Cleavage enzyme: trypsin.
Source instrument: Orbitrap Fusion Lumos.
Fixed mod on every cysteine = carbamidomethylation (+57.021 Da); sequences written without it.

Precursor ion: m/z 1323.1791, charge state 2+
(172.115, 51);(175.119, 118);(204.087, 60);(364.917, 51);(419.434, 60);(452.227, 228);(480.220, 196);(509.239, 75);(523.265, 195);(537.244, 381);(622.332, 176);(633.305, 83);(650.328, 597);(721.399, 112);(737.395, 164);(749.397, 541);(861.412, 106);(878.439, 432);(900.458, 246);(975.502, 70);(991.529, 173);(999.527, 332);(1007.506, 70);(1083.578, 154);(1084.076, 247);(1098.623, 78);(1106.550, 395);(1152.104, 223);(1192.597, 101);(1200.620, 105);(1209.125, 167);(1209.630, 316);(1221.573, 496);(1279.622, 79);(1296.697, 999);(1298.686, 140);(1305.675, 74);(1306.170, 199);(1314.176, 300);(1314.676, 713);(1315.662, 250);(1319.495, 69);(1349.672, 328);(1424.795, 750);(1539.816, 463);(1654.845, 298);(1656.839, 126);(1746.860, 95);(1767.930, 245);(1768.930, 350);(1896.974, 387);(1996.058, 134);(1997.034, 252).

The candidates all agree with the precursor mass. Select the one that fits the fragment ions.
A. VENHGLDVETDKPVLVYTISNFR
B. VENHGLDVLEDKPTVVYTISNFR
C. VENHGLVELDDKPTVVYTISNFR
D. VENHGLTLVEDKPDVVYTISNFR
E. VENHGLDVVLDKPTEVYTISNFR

The answer is VENHGLVELDDKPTVVYTISNFR, option C.

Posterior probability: 99%
Peaks accounted for:
175.119 y(1)
452.227 a(4)
480.220 b(4)
523.265 y(4)
537.244 b(5)
622.332 a(6)
633.305 b(6)-17
650.328 b(6)
721.399 a(7)
737.395 y(6)
749.397 b(7)
861.412 b(8)-17
878.439 b(8)
900.458 y(7)
991.529 b(9)
999.527 y(8)
1083.578 y(19)^2
1084.076 y(19)^2+i
1106.550 b(10)
1152.104 y(20)^2
1200.620 y(21)-17^2
1209.125 y(21)^2
1209.630 y(21)^2+i
1221.573 b(11)
1296.697 y(11)
1314.176 parent-18^2
1314.676 parent-17^2
1349.672 b(12)
1424.795 y(12)
1539.816 y(13)
1654.845 y(14)
1767.930 y(15)
1768.930 y(15)+i
1896.974 y(16)
1996.058 y(17)